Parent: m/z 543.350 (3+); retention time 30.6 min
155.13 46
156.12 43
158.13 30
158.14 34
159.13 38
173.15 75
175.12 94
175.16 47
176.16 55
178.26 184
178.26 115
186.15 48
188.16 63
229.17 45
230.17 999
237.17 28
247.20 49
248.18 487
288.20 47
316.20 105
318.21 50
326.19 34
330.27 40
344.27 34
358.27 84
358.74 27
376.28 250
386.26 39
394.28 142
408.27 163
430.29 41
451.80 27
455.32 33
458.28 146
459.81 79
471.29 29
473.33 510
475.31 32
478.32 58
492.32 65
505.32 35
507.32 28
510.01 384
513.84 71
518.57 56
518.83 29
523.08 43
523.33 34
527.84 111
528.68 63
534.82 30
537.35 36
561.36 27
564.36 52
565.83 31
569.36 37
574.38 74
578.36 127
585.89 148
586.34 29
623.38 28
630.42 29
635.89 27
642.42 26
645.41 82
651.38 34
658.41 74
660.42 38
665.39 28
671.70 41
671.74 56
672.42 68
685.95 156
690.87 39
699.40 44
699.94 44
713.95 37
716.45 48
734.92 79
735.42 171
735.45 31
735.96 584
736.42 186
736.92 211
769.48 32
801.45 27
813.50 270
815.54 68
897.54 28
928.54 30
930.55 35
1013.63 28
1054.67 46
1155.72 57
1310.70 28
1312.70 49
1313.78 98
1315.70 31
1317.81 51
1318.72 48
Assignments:
| m/z | ion |
|---|---|
| 230.17 | tag ion |
| 237.17 | y2^2+ |
| 358.27 | y1-H2O |
| 376.28 | y1 |
| 408.27 | b2^2+ |
| 430.29 | a1 |
| 455.32 | y2-H2O |
| 458.28 | b1 |
| 473.33 | y2 |
| 492.32 | b4^2+ |
| 527.84 | b5^2+ |
| 537.35 | parent-H2O^3+ |
| 569.36 | b6-H2O^2+ |
| 574.38 | y3 |
| 578.36 | b6^2+ |
| 585.89 | y7^2+ |
| 645.41 | y4 |
| 716.45 | y5 |
| 813.50 | y6 |
| 815.54 | b2 |
| 1054.67 | b5 |
| 1155.72 | b6 |
Interpretation: [TMT6plex]-K[Succinyl]K[TMT6plex]PAATPK[TMT6plex]
Conf.: fairly high, 90%
Modifications: a TMT 6/10/11-plex tag on the N-terminus, succinylation on K1, a TMT 6/10/11-plex tag on K2 and a TMT 6/10/11-plex tag on K8
Precursor neutral mass: 1627.028 Da
Order not shown by the fragments: none

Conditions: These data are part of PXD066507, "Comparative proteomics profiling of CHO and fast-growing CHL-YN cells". The material is from Cricetulus griseus. Conditions of this sample: tmt channels: CHO-K1-IgG cells, CHL-YN-IgG cells, lung tissue (triplicates); fraction: 12. Cleaved with trypsin. For these measurements the instrument was Orbitrap Fusion Lumos and fragmentation was done by HCD.